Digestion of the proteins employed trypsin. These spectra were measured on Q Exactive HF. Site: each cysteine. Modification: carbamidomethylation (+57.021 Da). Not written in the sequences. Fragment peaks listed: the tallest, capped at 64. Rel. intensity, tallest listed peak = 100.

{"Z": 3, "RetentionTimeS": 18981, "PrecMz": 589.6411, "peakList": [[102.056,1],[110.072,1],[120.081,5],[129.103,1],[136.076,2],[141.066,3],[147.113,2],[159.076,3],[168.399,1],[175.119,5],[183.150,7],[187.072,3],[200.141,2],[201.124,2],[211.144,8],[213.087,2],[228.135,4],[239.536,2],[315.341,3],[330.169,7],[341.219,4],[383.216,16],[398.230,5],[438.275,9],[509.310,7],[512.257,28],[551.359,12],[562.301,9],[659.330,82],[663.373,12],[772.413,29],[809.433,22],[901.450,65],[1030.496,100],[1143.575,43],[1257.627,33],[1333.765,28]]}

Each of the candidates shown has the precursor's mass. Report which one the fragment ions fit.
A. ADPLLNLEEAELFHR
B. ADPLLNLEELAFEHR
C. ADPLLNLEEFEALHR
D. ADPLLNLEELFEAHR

D, namely ADPLLNLEELFEAHR.

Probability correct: 99%
Matched peaks: y1 +R = 175.119, y3 +AH = 383.216, y4 +E = 512.257, y5 +F = 659.330, y5++ = 330.169, y6 +L = 772.413, y7 +E = 901.450, y8 +E = 1030.496, y9 +L = 1143.575, y10 +N = 1257.627, b2 +AD = 187.072, a2 = 159.076, internal PL-CO = 183.150, internal LN-CO = 200.141, internal PL = 211.144, internal DP = 213.087, internal LN = 228.135, internal LLN = 341.219, internal PLLN = 438.275, internal PLLNL = 551.359, imm(E) = 102.056, imm(H) = 110.072, imm(F) = 120.081